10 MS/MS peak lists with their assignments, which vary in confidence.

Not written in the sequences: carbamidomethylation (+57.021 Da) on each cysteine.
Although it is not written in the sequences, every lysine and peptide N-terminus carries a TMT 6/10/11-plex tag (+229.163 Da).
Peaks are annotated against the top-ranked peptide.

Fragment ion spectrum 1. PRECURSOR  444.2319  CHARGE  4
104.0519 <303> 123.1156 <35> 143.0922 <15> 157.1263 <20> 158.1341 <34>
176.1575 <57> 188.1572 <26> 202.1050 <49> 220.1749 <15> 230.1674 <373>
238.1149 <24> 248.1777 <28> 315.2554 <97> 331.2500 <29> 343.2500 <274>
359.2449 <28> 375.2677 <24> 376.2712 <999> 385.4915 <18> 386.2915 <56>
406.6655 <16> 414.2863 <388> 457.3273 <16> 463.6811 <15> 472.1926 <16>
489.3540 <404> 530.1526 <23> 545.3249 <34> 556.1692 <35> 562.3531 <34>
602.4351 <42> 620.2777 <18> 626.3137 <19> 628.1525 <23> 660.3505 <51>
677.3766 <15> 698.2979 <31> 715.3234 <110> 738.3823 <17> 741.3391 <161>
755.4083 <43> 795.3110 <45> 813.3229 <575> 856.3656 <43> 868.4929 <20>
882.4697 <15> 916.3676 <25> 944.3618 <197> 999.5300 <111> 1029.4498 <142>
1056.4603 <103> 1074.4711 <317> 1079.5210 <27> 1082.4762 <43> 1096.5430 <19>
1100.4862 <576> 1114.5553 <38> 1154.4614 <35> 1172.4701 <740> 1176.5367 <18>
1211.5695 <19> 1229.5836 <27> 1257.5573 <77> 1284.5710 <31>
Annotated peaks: 376.2712 -> y1 +K; 489.3540 -> y2 +L; 602.4351 -> y3 +I; 755.4083 -> y4 +D(+37.95); 868.4929 -> y5 +I; 999.5300 -> y6 +M; 1114.5553 -> y7 +D; 1229.5836 -> y8 +D; 343.2500 -> b1 +L; 414.2863 -> b2 +A; 545.3249 -> b3 +M; 660.3505 -> b4 +D; 1172.4701 -> b8; 359.2449 -> y1-17; 738.3823 -> y4-17; 1096.5430 -> y7-18; 1211.5695 -> y8-18; 1154.4614 -> b8-18; 315.2554 -> a1; 386.2915 -> a2; 104.0519 -> imm M; 230.1674 -> cleaved tag
Sequence: LAMDDMIDILK with a calcium ion in place of two protons (+37.947 Da); the site is not settled
Reliability: 90%

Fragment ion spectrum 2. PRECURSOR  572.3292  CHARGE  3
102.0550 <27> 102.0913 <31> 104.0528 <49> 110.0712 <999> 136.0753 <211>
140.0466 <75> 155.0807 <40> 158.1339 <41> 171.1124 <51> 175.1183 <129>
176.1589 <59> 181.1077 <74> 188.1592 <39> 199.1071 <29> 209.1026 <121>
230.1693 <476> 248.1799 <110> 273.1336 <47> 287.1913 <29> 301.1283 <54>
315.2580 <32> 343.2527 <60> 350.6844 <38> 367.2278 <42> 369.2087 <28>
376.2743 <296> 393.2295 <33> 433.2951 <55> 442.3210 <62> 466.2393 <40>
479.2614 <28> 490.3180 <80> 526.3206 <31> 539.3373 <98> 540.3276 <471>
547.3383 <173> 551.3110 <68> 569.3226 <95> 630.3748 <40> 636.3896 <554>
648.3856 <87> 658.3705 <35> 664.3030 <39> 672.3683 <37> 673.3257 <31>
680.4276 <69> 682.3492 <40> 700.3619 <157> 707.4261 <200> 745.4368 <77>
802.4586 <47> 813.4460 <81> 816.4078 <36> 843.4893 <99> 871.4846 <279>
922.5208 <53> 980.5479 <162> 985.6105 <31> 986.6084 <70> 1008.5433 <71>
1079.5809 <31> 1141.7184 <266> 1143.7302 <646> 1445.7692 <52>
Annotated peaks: 376.2743 -> y1 +K; 433.2951 -> y2 +G; 490.3180 -> y3 +G; 547.3383 -> y4 +G; 648.3856 -> y5 +T; 745.4368 -> y6 +P; 802.4586 -> y7 +G; 367.2278 -> b1 +H; 569.3226 -> b3 +TT; 700.3619 -> b4 +M; 350.6844 -> b4^2+; 813.4460 -> b5 +I; 630.3748 -> y5-18; 551.3110 -> b3-18; 682.3492 -> b4-18; 672.3683 -> a4; 104.0528 -> imm M; 110.0712 -> imm H; 230.1693 -> cleaved tag
Sequence: HTTMIVGPTGGGK isolated at M+1
Reliability: 99%
Molecular formula: C69[13C]8H130N18[15N]2O21S | Explained intensity: 38% | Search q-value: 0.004

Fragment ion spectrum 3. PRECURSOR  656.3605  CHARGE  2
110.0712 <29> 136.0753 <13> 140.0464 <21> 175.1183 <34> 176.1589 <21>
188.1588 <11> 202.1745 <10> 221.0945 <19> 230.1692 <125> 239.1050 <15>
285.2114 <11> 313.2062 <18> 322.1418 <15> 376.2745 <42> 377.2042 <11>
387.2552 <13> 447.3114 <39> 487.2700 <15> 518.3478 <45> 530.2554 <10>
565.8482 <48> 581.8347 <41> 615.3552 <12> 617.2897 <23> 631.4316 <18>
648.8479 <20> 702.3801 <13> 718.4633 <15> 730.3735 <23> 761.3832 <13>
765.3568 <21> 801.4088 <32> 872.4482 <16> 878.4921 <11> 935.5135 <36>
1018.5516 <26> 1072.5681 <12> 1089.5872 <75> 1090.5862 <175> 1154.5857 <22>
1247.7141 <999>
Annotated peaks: 376.2745 -> y1 +K; 447.3114 -> y2 +A; 518.3478 -> y3 +A; 631.4316 -> y4 +I; 718.4633 -> y5 +S; 878.4921 -> y6 +C; 935.5135 -> y7 +G; 377.2042 -> b1 +M(+15.99); 530.2554 -> b3-64; 617.2897 -> b4-64; 730.3735 -> b5-64; 801.4088 -> b6-64; 872.4482 -> b7-64; 230.1692 -> cleaved tag
Sequence: M(+15.99)GCSIAAK
Reliability: 90%
Molecular formula: C49[13C]8H100N12[15N]2O16S2 | Explained intensity: 21% | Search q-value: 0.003 | Protein: Uncharacterized protein (NEMVEDRAFT_v1g243450, A7S7W7)

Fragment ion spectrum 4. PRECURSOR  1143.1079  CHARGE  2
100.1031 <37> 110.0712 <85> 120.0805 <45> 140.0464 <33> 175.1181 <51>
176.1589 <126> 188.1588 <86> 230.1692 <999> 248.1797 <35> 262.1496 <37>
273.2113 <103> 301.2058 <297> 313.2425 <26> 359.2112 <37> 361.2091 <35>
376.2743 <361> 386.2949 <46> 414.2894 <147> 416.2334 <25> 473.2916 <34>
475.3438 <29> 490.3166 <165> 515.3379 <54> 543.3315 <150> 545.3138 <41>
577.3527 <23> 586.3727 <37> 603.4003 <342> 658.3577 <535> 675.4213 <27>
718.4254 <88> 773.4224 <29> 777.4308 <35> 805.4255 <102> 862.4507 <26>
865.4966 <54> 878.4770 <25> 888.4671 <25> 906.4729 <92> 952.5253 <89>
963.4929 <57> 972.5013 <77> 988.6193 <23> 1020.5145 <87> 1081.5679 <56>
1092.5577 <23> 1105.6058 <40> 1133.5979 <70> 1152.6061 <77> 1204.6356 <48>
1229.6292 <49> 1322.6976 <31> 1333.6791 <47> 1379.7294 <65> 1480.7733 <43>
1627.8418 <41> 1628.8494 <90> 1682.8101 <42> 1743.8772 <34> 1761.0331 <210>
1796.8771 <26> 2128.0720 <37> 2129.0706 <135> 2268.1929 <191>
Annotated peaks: 376.2743 -> y1 +K; 490.3166 -> y2 +N; 603.4003 -> y3 +L; 718.4254 -> y4 +D; 865.4966 -> y5 +F; 952.5253 -> y6 +S; 1081.5679 -> y7 +E; 1152.6061 -> y8 +A; 1322.6976 -> y10 +GL; 1379.7294 -> y11 +G; 1480.7733 -> y12 +T; 1627.8418 -> y13 +F; 301.2058 -> b1 +A; 414.2894 -> b2 +L; 543.3315 -> b3 +E; 658.3577 -> b4 +D; 805.4255 -> b5 +F; 906.4729 -> b6 +T; 963.4929 -> b7 +G; 1020.5145 -> b8 +G; 1133.5979 -> b9 +L; 1204.6356 -> b10 +A; 1333.6791 -> b11 +E; 1682.8101 -> b14 +SFD; 473.2916 -> y2-17; 586.3727 -> y3-17; 888.4671 -> b6-18; 273.2113 -> a1; 386.2949 -> a2; 515.3379 -> a3; 777.4308 -> a5; 878.4770 -> a6; 1105.6058 -> a9; 120.0805 -> imm F; 230.1692 -> cleaved tag
Sequence: ALEDFTGGLAESFDLNK
Reliability: 99%
Molecular formula: C97[13C]8H163N21[15N]2O33 | Explained intensity: 73% | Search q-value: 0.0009 | Protein: Uncharacterized protein (NEMVEDRAFT_v1g243450, A7S7W7)

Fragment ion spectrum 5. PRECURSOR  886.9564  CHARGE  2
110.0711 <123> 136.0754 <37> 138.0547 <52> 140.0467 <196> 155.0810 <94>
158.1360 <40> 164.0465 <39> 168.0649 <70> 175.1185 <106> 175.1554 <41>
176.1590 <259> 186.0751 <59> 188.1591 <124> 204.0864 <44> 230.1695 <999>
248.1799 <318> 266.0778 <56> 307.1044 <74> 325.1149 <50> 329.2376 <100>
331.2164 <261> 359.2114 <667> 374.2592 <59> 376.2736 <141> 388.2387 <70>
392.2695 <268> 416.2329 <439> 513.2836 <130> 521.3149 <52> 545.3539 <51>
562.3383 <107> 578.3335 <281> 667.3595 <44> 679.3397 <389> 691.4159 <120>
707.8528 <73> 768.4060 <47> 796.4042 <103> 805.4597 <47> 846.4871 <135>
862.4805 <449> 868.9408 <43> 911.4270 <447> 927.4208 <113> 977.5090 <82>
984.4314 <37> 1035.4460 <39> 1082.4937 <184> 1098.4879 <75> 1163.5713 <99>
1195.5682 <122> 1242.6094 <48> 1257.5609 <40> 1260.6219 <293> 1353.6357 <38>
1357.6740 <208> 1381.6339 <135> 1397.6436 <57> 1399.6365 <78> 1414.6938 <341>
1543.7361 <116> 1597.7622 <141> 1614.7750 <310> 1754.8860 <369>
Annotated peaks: none made
Sequence: unknown

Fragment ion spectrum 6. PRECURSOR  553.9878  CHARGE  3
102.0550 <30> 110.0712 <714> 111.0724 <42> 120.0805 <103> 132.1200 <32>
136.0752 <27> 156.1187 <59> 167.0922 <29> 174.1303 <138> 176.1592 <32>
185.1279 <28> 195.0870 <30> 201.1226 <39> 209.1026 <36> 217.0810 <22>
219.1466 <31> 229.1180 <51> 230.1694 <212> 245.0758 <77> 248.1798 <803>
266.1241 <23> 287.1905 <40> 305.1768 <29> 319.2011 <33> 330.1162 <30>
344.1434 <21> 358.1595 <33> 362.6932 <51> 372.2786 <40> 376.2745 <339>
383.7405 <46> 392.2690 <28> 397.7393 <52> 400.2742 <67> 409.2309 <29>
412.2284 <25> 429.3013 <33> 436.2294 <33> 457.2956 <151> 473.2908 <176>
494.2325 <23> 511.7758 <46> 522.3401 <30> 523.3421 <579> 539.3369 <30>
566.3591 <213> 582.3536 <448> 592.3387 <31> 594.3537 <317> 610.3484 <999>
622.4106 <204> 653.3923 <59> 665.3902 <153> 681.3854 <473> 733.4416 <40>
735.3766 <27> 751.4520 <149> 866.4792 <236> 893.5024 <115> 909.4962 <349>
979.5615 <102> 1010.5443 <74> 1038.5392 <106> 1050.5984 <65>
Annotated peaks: 376.2745 -> y1 +K; 523.3421 -> y2 +F; 622.4106 -> y3 +V; 751.4520 -> y4 +E; 866.4792 -> y5 +D; 979.5615 -> y6 +L; 1050.5984 -> y7 +A; 287.1905 -> b1 +G; 400.2742 -> b2 +L; 457.2956 -> b3 +G; 610.3484 -> b4 +H(+15.99); 681.3854 -> b5 +A; 397.7393 -> b6^2+ +L; 909.4962 -> b7 +D; 1038.5392 -> b8 +E; 733.4416 -> y4-18; 592.3387 -> b4-18; 372.2786 -> a2; 429.3013 -> a3; 582.3536 -> a4; 653.3923 -> a5; 1010.5443 -> a8; 185.1279 -> internal-AL; 201.1226 -> internal-LD-28; 217.0810 -> internal-DE-28; 229.1180 -> internal-LD; 245.0758 -> internal-DE; 344.1434 -> internal-DEV; 358.1595 -> internal-LDE; 102.0550 -> imm E; 110.0712 -> imm H; 120.0805 -> imm F; 230.1694 -> cleaved tag
Sequence: GLGH(+15.99)ALDEVFK
Reliability: 75%

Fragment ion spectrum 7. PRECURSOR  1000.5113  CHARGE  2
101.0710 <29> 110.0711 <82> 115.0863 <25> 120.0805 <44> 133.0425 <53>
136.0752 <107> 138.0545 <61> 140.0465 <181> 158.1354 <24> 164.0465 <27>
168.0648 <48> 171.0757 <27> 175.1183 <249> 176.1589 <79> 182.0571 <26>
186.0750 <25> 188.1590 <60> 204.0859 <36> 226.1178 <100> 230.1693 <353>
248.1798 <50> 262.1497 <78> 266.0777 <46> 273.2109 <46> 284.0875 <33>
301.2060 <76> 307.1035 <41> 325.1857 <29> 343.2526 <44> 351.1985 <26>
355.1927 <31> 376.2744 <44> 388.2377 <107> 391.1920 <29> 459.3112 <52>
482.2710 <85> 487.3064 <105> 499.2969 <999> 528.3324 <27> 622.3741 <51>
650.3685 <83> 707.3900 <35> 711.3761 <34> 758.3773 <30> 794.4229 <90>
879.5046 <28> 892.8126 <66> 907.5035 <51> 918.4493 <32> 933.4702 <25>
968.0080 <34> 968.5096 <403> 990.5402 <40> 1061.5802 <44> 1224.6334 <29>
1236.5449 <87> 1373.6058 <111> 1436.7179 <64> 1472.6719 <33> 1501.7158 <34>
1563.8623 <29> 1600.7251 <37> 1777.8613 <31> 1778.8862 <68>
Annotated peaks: 175.1183 -> y1 +R; 499.2969 -> y4 +PQV; 711.3761 -> y6 +PD; 301.2060 -> b1 +A; 388.2377 -> b2 +S; 487.3064 -> b3 +V; 650.3685 -> b4 +Y; 707.3900 -> b5 +G; 794.4229 -> b6 +S; 907.5035 -> b7 +L; 482.2710 -> y4-17; 990.5402 -> b8-64; 1061.5802 -> b9-64; 1224.6334 -> b10-64; 1436.7179 -> b12-64; 273.2109 -> a1; 459.3112 -> a3; 622.3741 -> a4; 879.5046 -> a7; 968.0080 -> precursor-64^2+; 226.1178 -> internal-PQ; 325.1857 -> internal-PQV; 101.0710 -> imm Q; 136.0752 -> imm Y; 230.1693 -> cleaved tag; 968.5096 -> precursor-64^2+ isotope
Sequence: ASVYGSLM(+15.99)AYPDPQVR isolated at M+1
Reliability: 99%
Molecular formula: C86[13C]4H140N21[15N]O27S | Explained intensity: 64% | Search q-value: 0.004 | Protein: Anoctamin (NEMVEDRAFT_v1g30680, A7RKU9)

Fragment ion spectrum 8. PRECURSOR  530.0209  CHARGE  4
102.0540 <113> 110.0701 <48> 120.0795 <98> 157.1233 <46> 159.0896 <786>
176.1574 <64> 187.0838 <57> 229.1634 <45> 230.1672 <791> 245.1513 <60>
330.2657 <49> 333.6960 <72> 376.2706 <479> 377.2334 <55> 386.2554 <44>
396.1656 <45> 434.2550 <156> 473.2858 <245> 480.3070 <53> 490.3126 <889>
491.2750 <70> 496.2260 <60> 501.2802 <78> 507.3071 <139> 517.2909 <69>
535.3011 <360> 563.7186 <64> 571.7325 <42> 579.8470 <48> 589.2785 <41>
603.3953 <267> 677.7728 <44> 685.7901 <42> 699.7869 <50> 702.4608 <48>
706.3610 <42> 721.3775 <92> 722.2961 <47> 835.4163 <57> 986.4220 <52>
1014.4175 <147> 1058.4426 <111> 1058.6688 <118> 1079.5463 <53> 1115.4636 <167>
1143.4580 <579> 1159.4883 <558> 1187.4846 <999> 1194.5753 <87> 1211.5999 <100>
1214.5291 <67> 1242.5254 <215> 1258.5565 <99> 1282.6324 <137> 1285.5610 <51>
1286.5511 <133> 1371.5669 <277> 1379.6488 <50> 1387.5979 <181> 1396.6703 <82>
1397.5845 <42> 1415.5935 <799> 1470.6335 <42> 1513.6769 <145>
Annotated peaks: 376.2706 -> y1 +K; 490.3126 -> y2 +N; 603.3953 -> y3 +L; 702.4608 -> y4 +V; 1211.5999 -> y8; 1282.6324 -> y9 +A; 1396.6703 -> y10 +N; 377.2334 -> b1 +F; 434.2550 -> b2 +G; 535.3011 -> b3 +T; 721.3775 -> b4 +W; 835.4163 -> b5 +N; 1187.4846 -> b8 +ANE(+37.95); 1286.5511 -> b9 +V; 1415.5935 -> b10 +E; 473.2858 -> y2-17; 1079.5463 -> y7-18; 1194.5753 -> y8-17; 1379.6488 -> y10-17; 517.2909 -> b3-18; 1397.5845 -> b10-18; 507.3071 -> a3; 1159.4883 -> a8; 1258.5565 -> a9; 1387.5979 -> a10; 102.0540 -> imm E; 120.0795 -> imm F; 159.0896 -> imm W; 230.1672 -> cleaved tag
Sequence: FGTWNANEVEVLNK and a calcium ion in place of two protons (+37.947 Da), position not fixed by the fragments
Reliability: 90%
Protein: Obg-like ATPase 1 (NEMVEDRAFT_v1g164749, A7S018)

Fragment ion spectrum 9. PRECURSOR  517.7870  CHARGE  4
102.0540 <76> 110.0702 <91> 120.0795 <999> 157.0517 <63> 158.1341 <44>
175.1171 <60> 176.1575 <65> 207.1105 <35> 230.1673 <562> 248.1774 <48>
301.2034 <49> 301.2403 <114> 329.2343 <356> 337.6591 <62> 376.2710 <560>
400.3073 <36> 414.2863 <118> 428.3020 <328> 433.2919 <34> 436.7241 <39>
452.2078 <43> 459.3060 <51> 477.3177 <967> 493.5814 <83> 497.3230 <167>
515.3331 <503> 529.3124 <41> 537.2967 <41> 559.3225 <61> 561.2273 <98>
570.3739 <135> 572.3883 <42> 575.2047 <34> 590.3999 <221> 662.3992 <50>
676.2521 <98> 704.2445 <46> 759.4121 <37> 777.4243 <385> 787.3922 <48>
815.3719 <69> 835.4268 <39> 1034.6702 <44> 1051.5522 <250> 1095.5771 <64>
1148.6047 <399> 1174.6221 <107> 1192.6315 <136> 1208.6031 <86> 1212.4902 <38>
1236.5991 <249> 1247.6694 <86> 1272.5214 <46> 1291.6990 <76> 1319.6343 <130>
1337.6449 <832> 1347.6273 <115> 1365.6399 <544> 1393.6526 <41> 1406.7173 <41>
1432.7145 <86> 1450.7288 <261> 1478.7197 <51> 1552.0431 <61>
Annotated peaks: none made
Sequence: no reliable match

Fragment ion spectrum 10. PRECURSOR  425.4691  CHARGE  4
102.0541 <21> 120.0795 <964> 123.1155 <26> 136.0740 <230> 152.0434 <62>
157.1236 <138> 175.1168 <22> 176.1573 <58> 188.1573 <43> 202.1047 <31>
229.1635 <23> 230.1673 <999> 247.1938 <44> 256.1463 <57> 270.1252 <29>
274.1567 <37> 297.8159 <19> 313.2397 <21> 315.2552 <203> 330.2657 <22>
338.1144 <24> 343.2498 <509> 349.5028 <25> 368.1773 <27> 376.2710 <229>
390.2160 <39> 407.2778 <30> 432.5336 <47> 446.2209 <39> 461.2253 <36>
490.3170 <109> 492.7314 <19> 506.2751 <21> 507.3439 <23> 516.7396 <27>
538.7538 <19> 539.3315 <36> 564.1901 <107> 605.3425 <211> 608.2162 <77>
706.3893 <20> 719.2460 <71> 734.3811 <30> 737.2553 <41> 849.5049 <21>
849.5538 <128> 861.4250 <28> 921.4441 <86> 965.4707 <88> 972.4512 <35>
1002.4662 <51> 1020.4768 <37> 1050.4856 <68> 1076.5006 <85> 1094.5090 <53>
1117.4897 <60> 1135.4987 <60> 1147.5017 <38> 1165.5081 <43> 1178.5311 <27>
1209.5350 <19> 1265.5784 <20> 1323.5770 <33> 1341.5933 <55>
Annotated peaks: none made
Sequence: no reliable match

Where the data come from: This sample is of Nematostella vectensis origin. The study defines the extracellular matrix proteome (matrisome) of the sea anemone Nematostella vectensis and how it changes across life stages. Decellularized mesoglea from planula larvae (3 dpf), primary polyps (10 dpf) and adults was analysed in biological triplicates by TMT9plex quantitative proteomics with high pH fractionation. Protein digestion was performed with trypsin. Data acquired on Q Exactive.